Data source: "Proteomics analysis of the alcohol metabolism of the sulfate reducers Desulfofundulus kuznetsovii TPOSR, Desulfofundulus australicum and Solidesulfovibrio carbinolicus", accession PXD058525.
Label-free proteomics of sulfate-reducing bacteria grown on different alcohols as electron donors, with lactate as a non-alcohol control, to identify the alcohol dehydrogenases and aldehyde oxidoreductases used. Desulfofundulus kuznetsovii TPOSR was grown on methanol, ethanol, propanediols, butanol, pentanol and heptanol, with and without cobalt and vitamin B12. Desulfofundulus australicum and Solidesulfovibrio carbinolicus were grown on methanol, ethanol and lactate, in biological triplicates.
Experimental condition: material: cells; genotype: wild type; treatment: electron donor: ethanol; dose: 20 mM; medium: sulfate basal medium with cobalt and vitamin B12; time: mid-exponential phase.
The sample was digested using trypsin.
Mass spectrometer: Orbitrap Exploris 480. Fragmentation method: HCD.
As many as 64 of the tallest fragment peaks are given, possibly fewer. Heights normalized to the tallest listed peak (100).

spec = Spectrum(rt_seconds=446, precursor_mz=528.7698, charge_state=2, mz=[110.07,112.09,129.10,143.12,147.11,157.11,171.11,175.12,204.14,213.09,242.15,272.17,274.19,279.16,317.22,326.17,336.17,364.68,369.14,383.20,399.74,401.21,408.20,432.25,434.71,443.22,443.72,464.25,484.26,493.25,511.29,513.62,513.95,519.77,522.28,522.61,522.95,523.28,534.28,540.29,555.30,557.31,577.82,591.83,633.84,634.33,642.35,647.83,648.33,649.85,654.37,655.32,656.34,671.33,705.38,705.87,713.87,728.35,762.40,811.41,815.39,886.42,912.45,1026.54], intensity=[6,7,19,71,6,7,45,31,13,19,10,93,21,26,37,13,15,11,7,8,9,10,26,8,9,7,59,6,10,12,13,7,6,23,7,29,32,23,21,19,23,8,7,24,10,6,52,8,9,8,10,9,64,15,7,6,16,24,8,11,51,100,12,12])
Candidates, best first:
  AVASGHMEVR 0.99
Mods: none
Molecular formula: C43H73N15O14S
Mass error: +6.5 ppm
Intensity explained: 42%
Bond coverage: 8 of 9
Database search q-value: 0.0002
Protein match: Class I SAM-dependent methyltransferase (C3Y92_12025, A0A4P6I264)
Residues: 96-105
Observed mass: 1055.525 Da
Identified fragments:
| m/z | ion |
|---|---|
| 110.07 | imm H |
| 112.09 | imm R-NH3 |
| 143.12 | a2 |
| 157.11 | y1-H2O |
| 171.11 | b2 |
| 175.12 | y1 |
| 242.15 | b3 |
| 274.19 | y2 |
| 336.17 | y5++ |
| 364.68 | y6++ |
| 408.20 | y7++ |
| 434.71 | y8-H2O++ |
| 443.72 | y8++ |
| 493.25 | y9++ |
| 534.28 | y4 |
| 671.33 | y5 |
| 728.35 | y6 |
| 815.39 | y7 |
| 886.42 | y8 |
Probable co-eluting peptide: RQGAAAVTGVDREPR (3+), giving y2 272.17, b5 484.26, b6 555.30, b7 654.37, b11 1026.54